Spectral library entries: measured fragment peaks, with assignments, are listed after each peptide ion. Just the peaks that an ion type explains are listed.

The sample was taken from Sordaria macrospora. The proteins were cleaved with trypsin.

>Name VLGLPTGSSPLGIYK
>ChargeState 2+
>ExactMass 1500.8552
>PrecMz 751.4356
mz           Height       annotation
1119.603     1000         y11
270.180      679          b3
213.159      229          b2
355.270      209          a4
185.165      189          a2
921.502      170          y9
1022.544     126          y10
690.421      126          y6
560.305      113          y11++
1289.718     80           y13
147.113      67           y1
1101.602     66           y11-H2O
864.477      50           y8
284.196      50           internal-LGL
129.102      49           y1-H2O
310.176      45           y2
136.075      44           imm(Y)
171.112      41           internal-LG
199.108      40           internal-PT
777.445      39           y7
383.264      37           b4
130.086      28           y1-NH3
143.118      23           internal-LG-CO
480.281      18           y4
159.077      14           internal-TG
430.192      11           internal-PTGSS
Conf.: secure

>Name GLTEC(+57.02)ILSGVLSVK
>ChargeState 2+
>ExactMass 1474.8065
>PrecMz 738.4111
mz           Height       annotation
802.502      1000         y8
689.418      651          y7
1075.615     616          y10
915.588      512          y9
602.389      319          y6
1204.670     253          y11
333.212      247          y3
446.296      227          y4
143.118      214          a2
254.150      211          b3-H2O
171.113      209          b2
272.160      153          b3
383.190      142          b4-H2O
147.113      140          y1
391.127      127          internal-TEC(+57.02)
231.097      123          internal-TE
1305.690     108          y12
129.102      106          y1-H2O
656.303      103          b6-H2O
203.102      99           internal-TE-CO
246.181      96           y2
133.043      91           imm(C(cam))
213.087      88           internal-TE-H2O
246.128      79           internal-C(+57.02)I-CO
543.223      74           b5-H2O
274.122      73           internal-C(+57.02)I
290.080      57           internal-EC(+57.02)
130.087      56           y1-NH3
357.213      50           internal-LSGV
102.054      35           imm(E)
504.212      33           internal-LTEC(+57.02)
561.227      31           b5
373.120      30           internal-TEC(+57.02)-H2O
674.311      25           b6
784.489      25           y8-H2O
272.069      24           internal-EC(+57.02)-H2O
201.124      23           internal-LS
644.345      21           y12-H2O++
1012.508     20           b10-H2O
769.378      19           b7-H2O
856.412      19           b8-H2O
401.204      18           b4
197.128      18           internal-LT-H2O
157.098      17           internal-GV
215.139      15           internal-LT
545.362      14           y5
Conf.: secure

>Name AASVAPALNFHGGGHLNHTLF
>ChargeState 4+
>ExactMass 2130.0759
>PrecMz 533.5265
mz           Height       annotation
212.102      1000         b3-H2O
311.171      900          b4-H2O
1189.571     881          y11
230.113      724          b3
166.085      682          y1
279.169      491          y2
1052.517     473          y10
577.961      376          y16+++
1563.781     375          y14
1634.816     374          y15
1714.831     353          y16-NH3
329.180      349          b4
517.270      333          y4
717.343      251          y13-NH3++
499.266      225          y4-H2O
773.883      223          y14-NH3++
301.187      196          a4
864.426      163          y7-NH3
809.410      145          y15-NH3++
382.210      129          b5-H2O
1035.495     122          y10-NH3
476.247      121          y18++++
586.783      111          y11-NH3++
Conf.: secure

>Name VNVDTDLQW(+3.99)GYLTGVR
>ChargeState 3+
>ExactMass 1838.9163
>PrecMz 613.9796
mz           Height       annotation
937.486      1000         y8-H2O
214.119      955          b2
765.425      942          y7
545.339      850          y5
432.255      713          y4
708.402      705          y6
955.498      632          y8
644.289      445          b6
1065.550     345          y9-H2O
331.207      294          y3
332.108      265          internal-DTD
197.092      222          b2-NH3
136.076      205          imm(Y)
175.119      191          y1
186.124      189          a2
445.192      157          internal-DTDL
757.371      153          b7
431.177      137          internal-VDTD
428.213      120          b4
314.098      108          internal-DTD-H2O
415.229      105          y4-NH3
313.188      104          b3
217.081      100          internal-DT
920.459      98           prec++
330.164      68           internal-TDL
529.260      64           b5
242.149      61           internal-LQ
1178.626     59           y10-H2O
740.349      54           b7-NH3
215.102      54           internal-VD
1196.643     53           y10
314.180      50           y3-NH3
626.277      47           b6-H2O
627.262      45           b6-NH3
1066.528     45           y9-NH3
229.118      44           internal-DL
158.093      41           y1-NH3
329.146      38           internal-NVD
316.152      34           internal-VDT
201.123      33           internal-DL-CO
885.430      29           b8
199.072      28           internal-DT-H2O
189.087      26           internal-DT-CO
Conf.: probable